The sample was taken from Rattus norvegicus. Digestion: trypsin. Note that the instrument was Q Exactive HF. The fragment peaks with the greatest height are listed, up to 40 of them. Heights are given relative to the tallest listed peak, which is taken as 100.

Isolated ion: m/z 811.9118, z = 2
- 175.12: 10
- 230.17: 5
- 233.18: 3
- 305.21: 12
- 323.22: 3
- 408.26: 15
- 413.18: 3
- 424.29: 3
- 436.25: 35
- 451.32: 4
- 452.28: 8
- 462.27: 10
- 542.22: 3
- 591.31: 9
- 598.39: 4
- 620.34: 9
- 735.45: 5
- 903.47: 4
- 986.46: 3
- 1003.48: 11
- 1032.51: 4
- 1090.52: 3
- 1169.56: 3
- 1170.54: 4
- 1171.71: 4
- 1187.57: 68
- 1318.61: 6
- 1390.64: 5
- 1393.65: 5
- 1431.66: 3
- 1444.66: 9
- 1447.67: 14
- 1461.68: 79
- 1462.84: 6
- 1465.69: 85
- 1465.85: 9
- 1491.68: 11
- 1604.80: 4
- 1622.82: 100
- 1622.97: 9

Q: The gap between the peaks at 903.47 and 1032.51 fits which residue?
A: They sit 129.04 apart, and that matches glutamate (E) (residue mass 129.04).

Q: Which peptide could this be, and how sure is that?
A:
* [+304.2071]-MPSPWEESSIR [0.99]

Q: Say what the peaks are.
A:
ion	m/z
parent	1622.82
y10	1187.57
b1	436.25
a1	408.26
cleaved tag	305.21
y8	1003.48
y4	462.27
y1	175.12
b3	620.34
y5	591.31
b6	1032.51
y10-NH3	1170.54
b5	903.47
y9	1090.52
y10-H2O	1169.56
y8-NH3	986.46
int PWE	413.18
int PWEE	542.22

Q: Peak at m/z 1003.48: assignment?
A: Identity of m/z 1003.48: y8 - the last 8 residues (PWEESSIR), charge 1+.

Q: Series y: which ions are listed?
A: y1, y4, y5, y8, y9 and y10.

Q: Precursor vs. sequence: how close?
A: Taking 811.9120 as the calculated m/z, the error equals -0.3 ppm.